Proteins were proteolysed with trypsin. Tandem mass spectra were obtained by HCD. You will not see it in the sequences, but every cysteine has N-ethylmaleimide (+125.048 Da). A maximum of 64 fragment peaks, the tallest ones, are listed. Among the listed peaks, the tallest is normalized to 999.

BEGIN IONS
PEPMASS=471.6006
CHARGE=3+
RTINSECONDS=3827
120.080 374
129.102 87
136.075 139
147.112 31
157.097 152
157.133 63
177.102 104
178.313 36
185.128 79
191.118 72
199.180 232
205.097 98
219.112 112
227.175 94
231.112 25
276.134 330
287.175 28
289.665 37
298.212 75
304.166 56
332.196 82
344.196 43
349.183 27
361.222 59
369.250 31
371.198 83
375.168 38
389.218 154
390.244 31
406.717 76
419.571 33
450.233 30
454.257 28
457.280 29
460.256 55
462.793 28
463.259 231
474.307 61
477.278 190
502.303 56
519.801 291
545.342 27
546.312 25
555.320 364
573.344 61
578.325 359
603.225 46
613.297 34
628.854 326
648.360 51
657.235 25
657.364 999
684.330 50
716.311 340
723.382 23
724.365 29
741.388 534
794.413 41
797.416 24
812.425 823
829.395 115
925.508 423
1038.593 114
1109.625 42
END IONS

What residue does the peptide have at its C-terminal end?
It is lysine (K).

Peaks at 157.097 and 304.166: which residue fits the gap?
Gap 147.069: phenylalanine (F), residue mass 147.068.

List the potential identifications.
1) VGFALLAYTSSRK (0.99)

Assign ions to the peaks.
120.08 imm(F), 129.10 a2, 136.08 imm(Y), 147.11 y1, 157.10 b2, 157.13 internal-AL-CO, 177.10 internal-GF-CO, 185.13 internal-AL, 191.12 internal-FA-CO, 199.18 internal-LL-CO, 205.10 internal-GF, 219.11 internal-FA, 227.18 internal-LL, 276.13 internal-GFA, 289.67 y5^2+, 298.21 internal-ALL, 304.17 b3, 332.20 internal-FAL, 369.25 internal-ALLA, 371.20 y6^2+, 389.22 internal-GFAL, 390.24 y3, 406.72 y7^2+, 419.57 y11^3+, 454.26 y8-H2O^2+, 460.26 y4-NH3, 463.26 y8^2+, 477.28 y4, 519.80 y9^2+, 546.31 y10-H2O^2+, 555.32 y10^2+, 578.33 y5, 628.85 y11^2+, 648.36 y12-H2O^2+, 657.36 y12^2+, 723.38 y6-H2O, 724.37 y6-NH3, 741.39 y6, 794.41 y7-H2O, 812.43 y7, 925.51 y8, 1038.59 y9, 1109.63 y10